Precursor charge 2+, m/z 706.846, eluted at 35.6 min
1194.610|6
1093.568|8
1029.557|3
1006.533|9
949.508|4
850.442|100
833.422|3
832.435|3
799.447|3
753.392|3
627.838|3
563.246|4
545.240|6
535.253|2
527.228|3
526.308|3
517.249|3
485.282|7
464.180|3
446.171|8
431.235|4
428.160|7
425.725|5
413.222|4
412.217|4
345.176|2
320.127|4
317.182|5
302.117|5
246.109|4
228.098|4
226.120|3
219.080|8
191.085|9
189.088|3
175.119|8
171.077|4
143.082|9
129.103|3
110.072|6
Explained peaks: [(175.119, "y1"), (753.392, "y6"), (850.442, "y7"), (425.725, "y7++"), (949.508, "y8"), (1006.533, "y9"), (1093.568, "y10"), (1194.610, "y11"), (219.080, "b2"), (320.127, "b3"), (464.180, "b5"), (563.246, "b6"), (832.435, "y7-H2O"), (833.422, "y7-NH3"), (302.117, "b3-H2O"), (446.171, "b5-H2O"), (545.240, "b6-H2O"), (191.085, "a2"), (535.253, "a6"), (171.077, "internal-TS-H2O"), (189.088, "internal-TS"), (228.098, "internal-TSG-H2O"), (246.109, "internal-TSG"), (345.176, "internal-TSGV")]
Best candidate: SMTSGVPSSYQIR (99%)
Molecular formula: C59H97N17O21S; Theoretical neutral mass: 1411.6766 Da; Matched intensity: 76%; Bonds covered: 7 of 12; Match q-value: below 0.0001; Source protein: Glutamate-1-semialdehyde aminotransferase (Aminomutase), PLP-dependent (FRAAL6024, Q0RD26); Protein positions: 48-60; Observed mass: 1411.677 Da; Order taken from the database: S1-M2, S8-I12

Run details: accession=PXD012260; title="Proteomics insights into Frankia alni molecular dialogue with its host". Sample species: Frankia alni ACN14a. Experimental condition: strain: ACN14a. Proteins were digested with trypsin. Acquisition was done on Q Exactive.